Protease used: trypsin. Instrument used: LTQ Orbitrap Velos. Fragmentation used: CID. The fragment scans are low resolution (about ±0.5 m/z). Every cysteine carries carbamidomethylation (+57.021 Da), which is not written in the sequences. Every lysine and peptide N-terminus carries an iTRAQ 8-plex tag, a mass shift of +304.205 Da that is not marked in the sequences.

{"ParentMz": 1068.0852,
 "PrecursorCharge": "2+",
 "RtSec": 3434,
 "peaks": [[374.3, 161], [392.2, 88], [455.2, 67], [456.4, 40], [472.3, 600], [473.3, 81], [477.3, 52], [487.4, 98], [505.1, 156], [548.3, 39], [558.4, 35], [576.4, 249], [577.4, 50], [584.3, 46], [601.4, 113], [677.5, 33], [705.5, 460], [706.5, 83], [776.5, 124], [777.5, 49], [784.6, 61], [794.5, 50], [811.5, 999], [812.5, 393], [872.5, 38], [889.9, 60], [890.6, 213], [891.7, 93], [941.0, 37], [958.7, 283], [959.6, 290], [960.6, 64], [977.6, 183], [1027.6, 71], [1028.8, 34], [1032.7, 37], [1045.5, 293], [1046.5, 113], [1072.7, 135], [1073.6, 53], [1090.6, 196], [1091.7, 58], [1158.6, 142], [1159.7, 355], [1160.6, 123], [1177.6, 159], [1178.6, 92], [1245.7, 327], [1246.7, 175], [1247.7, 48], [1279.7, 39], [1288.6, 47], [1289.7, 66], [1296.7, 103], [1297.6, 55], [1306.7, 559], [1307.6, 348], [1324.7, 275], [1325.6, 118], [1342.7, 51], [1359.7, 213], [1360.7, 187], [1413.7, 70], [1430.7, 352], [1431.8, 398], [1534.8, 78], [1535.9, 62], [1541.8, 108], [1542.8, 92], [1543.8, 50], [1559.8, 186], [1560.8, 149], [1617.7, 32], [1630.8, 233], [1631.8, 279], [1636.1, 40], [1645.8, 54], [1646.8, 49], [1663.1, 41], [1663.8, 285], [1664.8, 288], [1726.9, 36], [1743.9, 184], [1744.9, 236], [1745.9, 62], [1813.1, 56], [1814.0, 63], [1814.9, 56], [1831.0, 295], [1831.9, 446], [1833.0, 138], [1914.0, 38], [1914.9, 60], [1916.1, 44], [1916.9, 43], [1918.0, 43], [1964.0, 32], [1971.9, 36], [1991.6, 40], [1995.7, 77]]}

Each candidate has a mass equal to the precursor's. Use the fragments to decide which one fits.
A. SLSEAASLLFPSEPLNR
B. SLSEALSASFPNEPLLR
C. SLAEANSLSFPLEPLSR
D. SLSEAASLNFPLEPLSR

SLAEANSLSFPLEPLSR, candidate C. b and y ions matched in the spectrum: 9 for A, 8 for B, 25 for C and 15 for D.

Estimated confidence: 99%
What each peak is: {"b1": 392.2, "y4-NH3": 455.2, "y4": 472.3, "y4+i": 473.3, "a2": 477.3, "b2-H2O": 487.4, "a3": 548.3, "b3-H2O": 558.4, "b3": 576.4, "b3+i": 577.4, "y5-NH3": 584.3, "y5": 601.4, "a4": 677.5, "b4": 705.5, "b4+i": 706.5, "b5": 776.5, "b5+i": 777.5, "y7-NH3": 794.5, "y7": 811.5, "y7+i": 812.5, "b6": 890.6, "b6+i": 891.7, "y8": 958.7, "b7-H2O": 959.6, "b7": 977.6, "y9-H2O": 1027.6, "y9-H2O+i": 1028.8, "y9": 1045.5, "y9+i": 1046.5, "b8-H2O": 1072.7, "b8": 1090.6, "b8+i": 1091.7, "y10": 1158.6, "b9-H2O": 1159.7, "b9": 1177.6, "b9+i": 1178.6, "y11": 1245.7, "y11+i": 1246.7, "a10": 1296.7, "b10-H2O": 1306.7, "b10-H2O+i": 1307.6, "b10": 1324.7, "b10+i": 1325.6, "y12-NH3": 1342.7, "y12": 1359.7, "y12+i": 1360.7, "y13-NH3": 1413.7, "y13": 1430.7, "b12": 1534.8, "b12+i": 1535.9, "y14-H2O": 1541.8, "y14": 1559.8, "y14+i": 1560.8, "y15": 1630.8, "y15+i": 1631.8, "b13-H2O": 1645.8, "b13": 1663.8, "b13+i": 1664.8, "y16-NH3": 1726.9, "y16": 1743.9, "y16+i": 1744.9}